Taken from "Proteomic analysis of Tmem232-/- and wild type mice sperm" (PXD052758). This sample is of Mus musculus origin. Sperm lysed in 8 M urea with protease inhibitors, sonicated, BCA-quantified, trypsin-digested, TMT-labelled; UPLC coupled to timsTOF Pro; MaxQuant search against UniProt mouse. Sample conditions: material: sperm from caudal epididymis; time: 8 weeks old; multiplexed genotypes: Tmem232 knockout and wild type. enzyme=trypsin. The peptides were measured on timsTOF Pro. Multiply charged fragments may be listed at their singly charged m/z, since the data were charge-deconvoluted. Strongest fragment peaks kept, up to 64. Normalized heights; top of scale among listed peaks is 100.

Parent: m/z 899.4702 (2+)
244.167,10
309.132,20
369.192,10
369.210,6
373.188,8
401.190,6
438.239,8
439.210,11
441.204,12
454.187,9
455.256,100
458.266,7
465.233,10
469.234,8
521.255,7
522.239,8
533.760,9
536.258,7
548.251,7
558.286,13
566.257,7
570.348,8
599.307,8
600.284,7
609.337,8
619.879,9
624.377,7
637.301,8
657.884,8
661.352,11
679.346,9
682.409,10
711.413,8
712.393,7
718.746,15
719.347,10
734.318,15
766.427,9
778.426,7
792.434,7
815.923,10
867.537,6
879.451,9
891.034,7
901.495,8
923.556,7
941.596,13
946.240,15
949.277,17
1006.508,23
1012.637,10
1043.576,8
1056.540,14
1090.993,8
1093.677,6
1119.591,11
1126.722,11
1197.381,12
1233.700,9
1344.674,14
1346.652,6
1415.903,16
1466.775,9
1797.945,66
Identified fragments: 244.167 is y2 +PK, 455.256 is y4 +PN, 1006.508 is y8, 1119.591 is y9 +L, 1466.775 is y12 +SFL, 566.257 is b5, 679.346 is b6 +L, 792.434 is b7 +L, 438.239 is y4-NH3, 401.190 is b4-H2O, 548.251 is b5-H2O
Sequences that fit: {"SMISFLLHLWDPNPK": "90%"}
Mods: none | Theoretical neutral mass: 1796.9284 Da | Precursor error: -1.4 ppm | Explained intensity: 26% | Neutral mass: 1796.926 Da | Residues the ladder does not order: S1-I3, S4-F5, H8-D11, P12-N13, P14-K15